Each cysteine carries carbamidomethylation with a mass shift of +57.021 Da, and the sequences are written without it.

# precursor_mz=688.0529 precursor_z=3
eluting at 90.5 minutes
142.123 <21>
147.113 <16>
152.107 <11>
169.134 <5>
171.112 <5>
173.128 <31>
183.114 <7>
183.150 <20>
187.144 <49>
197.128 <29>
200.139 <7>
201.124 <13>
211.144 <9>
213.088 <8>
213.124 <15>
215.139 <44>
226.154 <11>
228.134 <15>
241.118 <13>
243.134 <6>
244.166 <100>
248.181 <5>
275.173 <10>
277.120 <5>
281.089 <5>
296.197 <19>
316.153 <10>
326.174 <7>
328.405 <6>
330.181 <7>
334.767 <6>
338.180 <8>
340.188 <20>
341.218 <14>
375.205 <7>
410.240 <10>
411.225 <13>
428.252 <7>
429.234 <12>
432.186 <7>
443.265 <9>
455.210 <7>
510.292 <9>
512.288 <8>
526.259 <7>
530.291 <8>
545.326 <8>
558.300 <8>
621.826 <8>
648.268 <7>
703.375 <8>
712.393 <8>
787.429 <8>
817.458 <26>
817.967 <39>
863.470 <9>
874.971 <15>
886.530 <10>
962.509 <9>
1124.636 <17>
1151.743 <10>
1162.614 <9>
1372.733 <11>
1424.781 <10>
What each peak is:
y1 +K 147.11
y2 +P 244.17
y5 +TSI 545.33
y8 +VLE 886.53
y9²⁺ +H 512.29
y10 +T 1124.64
y13²⁺ +EAV 712.39
y15²⁺ +PI 817.46
y16²⁺ +D 874.97
b2 +LT 215.14
b4 +VD 429.23
y2-H2O 226.15
y13-H2O²⁺ 703.38
b2-H2O 197.13
b3-H2O 296.20
b4-H2O 411.23
a2 187.14
int AV 171.11
int TV-CO 173.13
int TV-H2O 183.11
int PI-CO 183.15
int TV 201.12
int PI 211.14
int DP 213.09
int IE 243.13
int TVD 316.15
int DPI 326.17
int VTH 338.18
int PIE 340.19
int DPIE 455.21
int PIEAV 510.29
Candidate sequences:
1. LTVDPIEAVTHVLETSIPK | very strong
Modified residues: none
Chemical formula: C93H156N22O30
Error: +0.5 ppm
Bonds covered: 10 of 18
Neutral mass: 2061.137 Da

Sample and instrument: Cleaved with trypsin. MS/MS fragmentation: HCD.